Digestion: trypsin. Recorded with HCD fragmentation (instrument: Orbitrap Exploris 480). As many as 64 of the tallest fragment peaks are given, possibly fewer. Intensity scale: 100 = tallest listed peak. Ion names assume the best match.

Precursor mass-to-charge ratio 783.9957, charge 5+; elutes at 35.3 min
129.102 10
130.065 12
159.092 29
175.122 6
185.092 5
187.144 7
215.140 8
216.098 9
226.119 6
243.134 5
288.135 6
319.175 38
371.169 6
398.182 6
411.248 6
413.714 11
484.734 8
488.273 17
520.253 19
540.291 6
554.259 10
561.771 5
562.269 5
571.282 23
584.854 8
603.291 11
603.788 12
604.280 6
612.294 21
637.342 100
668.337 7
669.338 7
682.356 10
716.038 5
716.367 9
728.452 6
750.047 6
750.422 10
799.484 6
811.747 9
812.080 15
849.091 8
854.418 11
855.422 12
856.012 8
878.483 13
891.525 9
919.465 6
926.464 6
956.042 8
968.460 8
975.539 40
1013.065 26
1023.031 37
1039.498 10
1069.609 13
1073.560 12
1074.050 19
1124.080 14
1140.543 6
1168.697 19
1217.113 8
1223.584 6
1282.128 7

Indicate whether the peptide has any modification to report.
No, none.

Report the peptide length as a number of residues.
34 residues long.

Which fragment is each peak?
imm(W) = 159.092 | y1 = 175.122 | int. TL-CO = 187.144 | int. TL = 215.140 | int. PGA = 226.119 | int. LE = 243.134 | int. WT = 288.135 | y5 2+ = 319.175 | int. NPW = 398.182 | y3 = 411.248 | b8 2+ = 484.734 | y9 2+ = 488.273 | b9 2+ = 520.253 | y4 = 540.291 | b5-NH3 = 554.259 | b10-H2O 2+ = 561.771 | b10-NH3 2+ = 562.269 | b5 = 571.282 | b11-H2O 2+ = 612.294 | y5 = 637.342 | b6 = 668.337 | y18 3+ = 682.356 | y19 3+ = 716.038 | y19 3+ isotope = 716.367 | y6 = 750.422 | y21 3+ = 811.747 | y21 3+ isotope = 812.080 | b7 = 854.418 | b7 isotope = 855.422 | y8 = 878.483 | b8 = 968.460 | y9 = 975.539 | y18 2+ = 1023.031 | b9 = 1039.498 | y19 2+ = 1073.560 | y20 2+ = 1124.080 | b10 = 1140.543 | y21 2+ = 1217.113 | b11-H2O = 1223.584

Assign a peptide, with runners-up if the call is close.
KAEQNPWNATTLEWTTPVEHIHGNWPGAIPEVHR [secure]